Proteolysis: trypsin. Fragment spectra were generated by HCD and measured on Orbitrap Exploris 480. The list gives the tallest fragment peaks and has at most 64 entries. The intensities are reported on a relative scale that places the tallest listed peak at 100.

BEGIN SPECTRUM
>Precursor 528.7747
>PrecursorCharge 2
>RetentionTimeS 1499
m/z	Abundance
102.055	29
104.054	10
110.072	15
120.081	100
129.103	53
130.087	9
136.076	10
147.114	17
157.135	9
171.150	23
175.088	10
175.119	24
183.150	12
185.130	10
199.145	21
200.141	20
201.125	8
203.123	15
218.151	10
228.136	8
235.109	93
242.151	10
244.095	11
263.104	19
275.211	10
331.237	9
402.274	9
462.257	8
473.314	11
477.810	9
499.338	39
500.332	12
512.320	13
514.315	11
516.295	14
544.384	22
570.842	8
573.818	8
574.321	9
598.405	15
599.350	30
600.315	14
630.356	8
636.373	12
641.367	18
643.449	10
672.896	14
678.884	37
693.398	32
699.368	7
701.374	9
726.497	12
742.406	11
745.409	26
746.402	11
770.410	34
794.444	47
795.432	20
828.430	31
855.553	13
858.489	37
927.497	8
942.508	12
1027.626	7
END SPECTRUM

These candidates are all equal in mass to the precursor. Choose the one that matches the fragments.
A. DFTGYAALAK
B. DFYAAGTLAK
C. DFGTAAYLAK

(A)

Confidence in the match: confident
Explained peaks: [(120.081, "imm(F)"), (129.103, "y1-H2O"), (130.087, "y1-NH3"), (136.076, "imm(Y)"), (147.114, "y1"), (200.141, "y2-H2O"), (201.125, "y2-NH3"), (218.151, "y2"), (235.109, "a2"), (263.104, "b2"), (331.237, "y3"), (402.274, "y4"), (462.257, "y9-H2O²⁺"), (473.314, "y5"), (636.373, "y6"), (693.398, "y7"), (794.444, "y8")]
Looks chimeric with: LRLEEEFGGEVEKVPVKR, 4+, precursor 529.30. Ions: y1 175.119, y4 499.338, b4 512.320, y5 598.405, b5 641.367, b6 770.410